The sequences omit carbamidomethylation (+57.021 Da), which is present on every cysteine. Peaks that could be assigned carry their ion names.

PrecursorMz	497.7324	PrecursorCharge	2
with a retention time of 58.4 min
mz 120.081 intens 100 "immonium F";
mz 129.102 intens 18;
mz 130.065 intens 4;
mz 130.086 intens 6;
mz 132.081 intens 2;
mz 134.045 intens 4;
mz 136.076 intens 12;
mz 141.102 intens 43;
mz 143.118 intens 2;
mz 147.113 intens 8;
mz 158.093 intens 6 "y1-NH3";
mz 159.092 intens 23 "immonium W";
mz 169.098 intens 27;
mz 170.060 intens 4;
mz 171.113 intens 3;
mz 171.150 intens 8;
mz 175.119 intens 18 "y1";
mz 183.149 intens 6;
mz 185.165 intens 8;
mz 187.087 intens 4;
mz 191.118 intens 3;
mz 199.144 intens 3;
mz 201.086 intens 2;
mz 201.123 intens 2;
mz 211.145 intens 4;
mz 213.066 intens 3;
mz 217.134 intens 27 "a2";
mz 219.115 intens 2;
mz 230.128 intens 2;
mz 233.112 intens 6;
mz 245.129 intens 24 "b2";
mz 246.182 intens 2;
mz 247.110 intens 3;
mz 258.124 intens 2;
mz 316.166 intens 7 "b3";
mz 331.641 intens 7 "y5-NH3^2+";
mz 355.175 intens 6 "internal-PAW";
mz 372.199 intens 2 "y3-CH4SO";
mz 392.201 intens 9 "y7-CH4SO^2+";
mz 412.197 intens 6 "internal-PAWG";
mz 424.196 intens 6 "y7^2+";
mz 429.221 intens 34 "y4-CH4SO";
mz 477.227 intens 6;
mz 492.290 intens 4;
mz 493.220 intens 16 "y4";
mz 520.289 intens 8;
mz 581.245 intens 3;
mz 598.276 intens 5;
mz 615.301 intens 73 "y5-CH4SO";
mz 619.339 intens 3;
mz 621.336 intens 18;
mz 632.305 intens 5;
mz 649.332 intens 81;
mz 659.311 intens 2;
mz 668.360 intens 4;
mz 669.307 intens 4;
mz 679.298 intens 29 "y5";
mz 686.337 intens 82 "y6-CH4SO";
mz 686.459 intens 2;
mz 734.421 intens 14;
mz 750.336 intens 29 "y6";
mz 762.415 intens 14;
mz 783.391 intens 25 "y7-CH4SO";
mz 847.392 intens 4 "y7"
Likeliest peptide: FPAWGNM[+15.9949]R (99%)
Modified residues: oxidation on M7
Monoisotopic mass: 993.4491 Da
Precursor error: +1.2 ppm
Cleavages seen: 5 of 7
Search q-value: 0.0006
From protein: Oligopeptide/dipeptide ABC transporter, periplasmic peptide-binding protein, putative (TDE_0985, Q73P15)
Location: 591-598
Observed mass: 993.450 Da

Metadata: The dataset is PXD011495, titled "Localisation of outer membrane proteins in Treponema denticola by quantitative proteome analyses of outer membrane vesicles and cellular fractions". organism=Treponema denticola ATCC 35405. Digestion enzyme: trypsin. Fragmentation by HCD; spectra measured on Q Exactive.